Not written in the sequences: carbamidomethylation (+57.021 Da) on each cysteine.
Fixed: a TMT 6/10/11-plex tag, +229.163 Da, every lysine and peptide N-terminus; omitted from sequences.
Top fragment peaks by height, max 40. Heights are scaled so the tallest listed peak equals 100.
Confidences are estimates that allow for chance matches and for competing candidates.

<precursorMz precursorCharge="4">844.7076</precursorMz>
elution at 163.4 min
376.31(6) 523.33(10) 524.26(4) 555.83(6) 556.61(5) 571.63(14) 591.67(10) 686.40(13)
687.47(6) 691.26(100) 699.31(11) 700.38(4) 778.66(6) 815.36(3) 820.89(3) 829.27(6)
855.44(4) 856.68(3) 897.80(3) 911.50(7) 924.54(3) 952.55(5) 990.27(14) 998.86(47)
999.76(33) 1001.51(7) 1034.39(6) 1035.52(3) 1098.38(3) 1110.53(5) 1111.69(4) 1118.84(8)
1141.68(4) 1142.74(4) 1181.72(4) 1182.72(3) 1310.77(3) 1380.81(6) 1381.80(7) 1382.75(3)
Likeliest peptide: QIEVPAGWAQAPLETPVFAPGATEYFK
How sure: 0.99
Also possible: nothing close
PTMs: only the fixed ones; Molecular formula: C154[13C]8H241N33[15N]2O43; Theoretical neutral mass: 3374.7957 Da; Intensity explained: 67%; Bond coverage: 11 of 26; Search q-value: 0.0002; Protein: Pyruvate:ferredoxin oxidoreductase (PAPYR_12211, A0ABQ8U3W5); Organism: Paratrimastix pyriformis
Fragment annotation:
  691.26 b11++
  998.86 y16++
  571.63 y8++
  686.40 y3
  699.31 b4
  523.33 y2
  591.67 b9++
  829.27 y13++
  1380.81 b11
  376.31 y1
  687.47 y3 isotope
  1110.53 b8
  1141.68 y8
  700.38 b4 isotope
  1181.72 b9
  524.26 y2 isotope
  1111.69 b8 isotope
  1098.38 y18++
  924.54 b7
  815.36 y4
  1182.72 b9 isotope

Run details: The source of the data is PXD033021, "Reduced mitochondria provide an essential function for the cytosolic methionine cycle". The origin of the sample is Paratrimastix pyriformis. Recorded for this sample: material: cells; tmt channels: differential centrifugation subcellular fractions (LOPIT). The peptides result from digestion with trypsin. Peptides were fragmented with CID and the spectra were recorded on Orbitrap Fusion. Expect fragment mass errors of up to 0.5 m/z.